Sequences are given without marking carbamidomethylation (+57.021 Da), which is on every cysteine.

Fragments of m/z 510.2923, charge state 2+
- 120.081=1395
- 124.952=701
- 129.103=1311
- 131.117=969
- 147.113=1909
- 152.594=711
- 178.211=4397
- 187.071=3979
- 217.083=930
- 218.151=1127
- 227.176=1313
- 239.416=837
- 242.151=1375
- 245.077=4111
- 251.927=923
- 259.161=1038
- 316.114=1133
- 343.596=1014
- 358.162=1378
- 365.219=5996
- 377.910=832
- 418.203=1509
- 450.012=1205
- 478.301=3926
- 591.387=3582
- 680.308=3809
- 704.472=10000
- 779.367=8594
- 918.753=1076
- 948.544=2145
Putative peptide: AN[Deamidated]ELLIFAK
Match confidence: 99%
Could also be: none found
Calculated monoisotopic mass: 1018.5699 Da; Intensity explained: 60%; Bonds covered: 8 of 8; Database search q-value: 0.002; Stretches of unproven order: none
Interpreted peaks: 704.472 [y6] | 365.219 [y3] | 245.077 [internal N[Deamidated]E] | 187.071 [b2] | 478.301 [y4] | 591.387 [y5] | 948.544 [y8] | 147.113 [y1] | 120.081 [imm F] | 358.162 [internal N[Deamidated]EL] | 227.176 [internal LL] | 129.103 [y1-H2O] | 316.114 [b3] | 218.151 [y2] | 217.083 [internal N[Deamidated]E-CO]

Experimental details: Organisms in this study: Spodoptera frugiperda and Trichoplusia ni. The sample: strain: High Five; material: cells; extract: tryptic peptides, high pH reversed-phase prefractionated; method: MaxQuant Andromeda peak list, HCD FTMS. Protein digestion was performed with trypsin. Multiply charged fragments may be listed at their singly charged m/z, since the data were charge-deconvoluted.